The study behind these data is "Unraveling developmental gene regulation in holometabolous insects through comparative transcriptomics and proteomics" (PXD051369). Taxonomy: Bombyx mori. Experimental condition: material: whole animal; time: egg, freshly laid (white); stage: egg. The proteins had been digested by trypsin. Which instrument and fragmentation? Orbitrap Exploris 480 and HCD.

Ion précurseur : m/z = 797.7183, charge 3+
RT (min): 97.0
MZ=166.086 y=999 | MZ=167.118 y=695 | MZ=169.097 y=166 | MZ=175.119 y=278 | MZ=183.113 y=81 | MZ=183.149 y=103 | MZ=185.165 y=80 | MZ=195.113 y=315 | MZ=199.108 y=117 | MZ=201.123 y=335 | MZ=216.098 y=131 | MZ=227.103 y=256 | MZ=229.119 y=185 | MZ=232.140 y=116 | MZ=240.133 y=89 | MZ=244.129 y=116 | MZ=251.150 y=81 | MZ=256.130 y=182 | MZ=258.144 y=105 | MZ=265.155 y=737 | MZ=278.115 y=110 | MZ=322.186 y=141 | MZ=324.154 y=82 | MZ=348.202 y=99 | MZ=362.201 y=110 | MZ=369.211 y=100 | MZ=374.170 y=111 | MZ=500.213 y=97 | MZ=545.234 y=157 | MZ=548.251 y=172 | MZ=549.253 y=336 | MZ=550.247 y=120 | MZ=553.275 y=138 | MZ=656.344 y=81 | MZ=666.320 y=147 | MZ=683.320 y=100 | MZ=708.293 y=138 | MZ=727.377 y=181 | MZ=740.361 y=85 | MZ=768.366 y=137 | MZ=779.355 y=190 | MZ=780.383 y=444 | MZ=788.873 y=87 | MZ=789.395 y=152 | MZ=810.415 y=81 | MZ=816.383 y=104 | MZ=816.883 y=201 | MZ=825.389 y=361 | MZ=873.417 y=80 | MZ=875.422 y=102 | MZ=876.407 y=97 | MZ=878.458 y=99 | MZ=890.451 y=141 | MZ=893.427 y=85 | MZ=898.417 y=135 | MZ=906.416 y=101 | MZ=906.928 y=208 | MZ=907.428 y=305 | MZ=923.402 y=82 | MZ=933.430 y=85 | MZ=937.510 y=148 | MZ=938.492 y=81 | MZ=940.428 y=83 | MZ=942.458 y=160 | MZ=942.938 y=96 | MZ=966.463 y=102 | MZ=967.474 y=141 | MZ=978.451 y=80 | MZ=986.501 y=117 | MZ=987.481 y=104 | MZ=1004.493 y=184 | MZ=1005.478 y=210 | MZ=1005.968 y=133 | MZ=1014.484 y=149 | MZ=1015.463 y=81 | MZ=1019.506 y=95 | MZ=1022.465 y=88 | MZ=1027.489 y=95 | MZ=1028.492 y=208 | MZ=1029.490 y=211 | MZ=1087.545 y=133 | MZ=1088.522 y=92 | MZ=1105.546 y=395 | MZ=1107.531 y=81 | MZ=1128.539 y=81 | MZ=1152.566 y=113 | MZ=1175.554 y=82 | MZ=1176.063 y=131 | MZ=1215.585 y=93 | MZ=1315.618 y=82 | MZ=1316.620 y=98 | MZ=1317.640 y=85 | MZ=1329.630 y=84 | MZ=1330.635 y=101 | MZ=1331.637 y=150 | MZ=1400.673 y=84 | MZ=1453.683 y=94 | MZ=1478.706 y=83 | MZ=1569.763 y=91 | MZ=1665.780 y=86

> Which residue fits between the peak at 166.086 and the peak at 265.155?
Spacing 99.069 -> valine (V), residue mass 99.068.

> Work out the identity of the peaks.
166.086 is y1 +F, 265.155 is y2 +V, 656.344 is b5, 890.451 is b7 +AY, 1004.493 is b8 +N, 1105.546 is b9 +T, 553.275 is b9^2+, 1331.637 is b11 +PE, 666.320 is b11^2+, 1478.706 is b12 +F, 768.366 is b13^2+ +G, 825.389 is b14^2+ +N, 906.928 is b15^2+ +Y, 873.417 is b7-NH3, 1088.522 is b9-NH3, 816.383 is b14-H2O^2+, 816.883 is b14-NH3^2+, 898.417 is b15-NH3^2+, 933.430 is b16-H2O^2+, 216.098 is int. ASG, 244.129 is int. SGV, 374.170 is int. PEF, 545.234 is int. PEFGN, 907.428 is b15^2+ 13C

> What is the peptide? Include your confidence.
{"KYHLNAYNTPEFGNYASGVVF": 0.99}